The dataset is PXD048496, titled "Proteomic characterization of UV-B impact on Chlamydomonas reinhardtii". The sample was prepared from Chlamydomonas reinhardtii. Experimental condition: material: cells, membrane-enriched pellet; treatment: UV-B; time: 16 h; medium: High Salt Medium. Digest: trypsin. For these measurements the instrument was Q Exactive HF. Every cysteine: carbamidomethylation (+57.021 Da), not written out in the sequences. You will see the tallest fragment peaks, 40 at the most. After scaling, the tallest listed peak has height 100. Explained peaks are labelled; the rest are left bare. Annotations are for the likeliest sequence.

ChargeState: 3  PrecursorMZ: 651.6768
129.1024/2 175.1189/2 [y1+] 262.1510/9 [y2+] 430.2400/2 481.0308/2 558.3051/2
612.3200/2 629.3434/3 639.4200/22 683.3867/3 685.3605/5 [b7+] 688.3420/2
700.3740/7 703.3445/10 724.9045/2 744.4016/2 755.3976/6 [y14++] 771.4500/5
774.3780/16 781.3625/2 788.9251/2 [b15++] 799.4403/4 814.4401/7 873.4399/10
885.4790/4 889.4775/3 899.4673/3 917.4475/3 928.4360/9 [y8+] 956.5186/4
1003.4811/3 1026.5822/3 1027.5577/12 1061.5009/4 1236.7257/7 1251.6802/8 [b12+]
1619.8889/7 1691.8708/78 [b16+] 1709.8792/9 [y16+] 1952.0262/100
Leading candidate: SRAEVAAIARPEPVEDSR
Reliability: high, 90%
PTMs: none; Share of listed intensity explained: 33%; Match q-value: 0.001